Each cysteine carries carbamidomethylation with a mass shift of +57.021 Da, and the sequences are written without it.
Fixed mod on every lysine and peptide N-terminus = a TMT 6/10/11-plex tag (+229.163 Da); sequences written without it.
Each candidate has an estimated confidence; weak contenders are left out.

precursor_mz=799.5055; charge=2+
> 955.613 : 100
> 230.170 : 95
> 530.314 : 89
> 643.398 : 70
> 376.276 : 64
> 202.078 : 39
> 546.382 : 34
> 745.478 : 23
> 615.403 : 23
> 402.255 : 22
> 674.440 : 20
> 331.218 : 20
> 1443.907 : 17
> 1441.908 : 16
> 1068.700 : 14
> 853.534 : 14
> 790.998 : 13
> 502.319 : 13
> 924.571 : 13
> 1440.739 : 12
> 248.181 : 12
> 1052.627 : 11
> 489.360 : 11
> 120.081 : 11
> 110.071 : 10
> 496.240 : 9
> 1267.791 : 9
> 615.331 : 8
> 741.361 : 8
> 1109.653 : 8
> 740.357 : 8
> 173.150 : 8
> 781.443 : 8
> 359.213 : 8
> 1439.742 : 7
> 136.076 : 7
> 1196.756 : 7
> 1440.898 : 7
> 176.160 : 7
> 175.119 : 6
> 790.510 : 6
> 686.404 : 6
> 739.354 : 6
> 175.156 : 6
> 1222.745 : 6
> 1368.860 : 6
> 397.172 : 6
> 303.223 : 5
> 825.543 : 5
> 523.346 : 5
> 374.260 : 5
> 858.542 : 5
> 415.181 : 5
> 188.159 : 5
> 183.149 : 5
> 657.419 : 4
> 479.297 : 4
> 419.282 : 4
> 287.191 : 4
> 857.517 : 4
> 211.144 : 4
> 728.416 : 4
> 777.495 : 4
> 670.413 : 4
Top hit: TAQLPLAQGIK
Probability: 99%
Molecular formula: C67[13C]8H130N16[15N]2O19 | Calculated mass: 1596.9969 Da | Precursor mass error: -0.3 ppm | Share of listed intensity explained: 71% | Backbone bonds with an ion: 9 of 10 | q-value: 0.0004 | Neutral mass: 1596.996 Da | Termini: one end was not made by the enzyme | Order taken from the database: P5-L6
Annotation: 183.149 int LP-CO | 211.144 int LP | 230.170 whole tag | 303.223 a1 | 331.218 b1 | 374.260 a2 | 376.276 y1 | 402.255 b2 | 489.360 y2 | 502.319 a3 | 530.314 b3 | 546.382 y3 | 615.403 a4 | 643.398 b4 | 657.419 y4-NH3 | 674.440 y4 | 745.478 y5 | 790.998 parent-NH3 2+ | 825.543 a6 | 853.534 b6 | 924.571 b7 | 955.613 y7 | 1052.627 b8 | 1068.700 y8 | 1109.653 b9 | 1196.756 y9 | 1222.745 b10 | 1267.791 y10

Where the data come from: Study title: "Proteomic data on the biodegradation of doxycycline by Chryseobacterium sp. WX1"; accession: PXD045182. Sample species: Chryseobacterium sp. P567. Conditions of this sample: strain: WX1; material: cells; time: 24 h; medium: doxycycline degradation medium. Protease for the digest: trypsin. Instrument = Orbitrap Exploris 480; fragmentation = HCD.